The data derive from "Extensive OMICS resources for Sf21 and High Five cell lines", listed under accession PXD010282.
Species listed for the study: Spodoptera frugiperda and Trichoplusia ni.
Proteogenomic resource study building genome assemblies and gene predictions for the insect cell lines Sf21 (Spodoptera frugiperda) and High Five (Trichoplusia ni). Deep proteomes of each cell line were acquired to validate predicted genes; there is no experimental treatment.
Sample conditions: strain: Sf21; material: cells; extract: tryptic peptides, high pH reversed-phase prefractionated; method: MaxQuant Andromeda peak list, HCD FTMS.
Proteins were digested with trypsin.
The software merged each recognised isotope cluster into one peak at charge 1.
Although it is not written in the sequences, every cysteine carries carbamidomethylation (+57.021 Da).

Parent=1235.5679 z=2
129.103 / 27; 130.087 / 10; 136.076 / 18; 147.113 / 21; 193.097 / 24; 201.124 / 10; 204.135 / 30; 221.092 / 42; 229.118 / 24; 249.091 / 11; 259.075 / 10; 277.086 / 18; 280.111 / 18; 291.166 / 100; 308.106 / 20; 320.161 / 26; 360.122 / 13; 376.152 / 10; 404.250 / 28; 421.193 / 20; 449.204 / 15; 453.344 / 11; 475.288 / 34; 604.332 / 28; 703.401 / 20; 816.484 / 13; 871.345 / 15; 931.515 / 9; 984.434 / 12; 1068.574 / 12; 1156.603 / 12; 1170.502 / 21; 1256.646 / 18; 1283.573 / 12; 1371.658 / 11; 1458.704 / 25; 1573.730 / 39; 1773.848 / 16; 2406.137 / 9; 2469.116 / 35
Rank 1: GYVEM[Oxidation]TSIDSDTSHDIVEAISGK
Probability correct: 0.99
Not ruled out: none
Mass error: -0.2 ppm
Matched intensity: 75%
Neutral mass: 2469.121 Da
Stretches of unproven order: G1-Y2, M5-T6, S7-I8, S10-D11, T12-S13
Fragment matches:
129.103 / 27 <y1-H2O+>; 130.087 / 10 <y1-NH3+>; 136.076 / 18 <Y immonium>; 147.113 / 21 <y1+>; 193.097 / 24 <a2+>; 201.124 / 10 <int. SI>; 204.135 / 30 <y2+>; 221.092 / 42 <b2+>; 229.118 / 24 <int. VE>; 249.091 / 11 <int. M[Oxidation]T>; 259.075 / 10 <int. EM[Oxidation]-H2O>; 277.086 / 18 <int. EM[Oxidation]>; 280.111 / 18 <n/a>; 291.166 / 100 <y3+>; 308.106 / 20 <n/a>; 320.161 / 26 <b3+>; 360.122 / 13 <n/a>; 376.152 / 10 <int. VEM[Oxidation]>; 404.250 / 28 <y4+>; 421.193 / 20 <n/a>; 449.204 / 15 <b4+>; 453.344 / 11 <n/a>; 475.288 / 34 <y5+>; 604.332 / 28 <y6+>; 703.401 / 20 <y7+>; 816.484 / 13 <y8+>; 871.345 / 15 <n/a>; 931.515 / 9 <y9+>; 984.434 / 12 <n/a>; 1068.574 / 12 <y10+>; 1156.603 / 12 <n/a>; 1170.502 / 21 <n/a>; 1256.646 / 18 <y12+>; 1283.573 / 12 <n/a>; 1371.658 / 11 <n/a>; 1458.704 / 25 <y14+>; 1573.730 / 39 <y15+>; 1773.848 / 16 <y17+>; 2406.137 / 9 <n/a>; 2469.116 / 35 <n/a>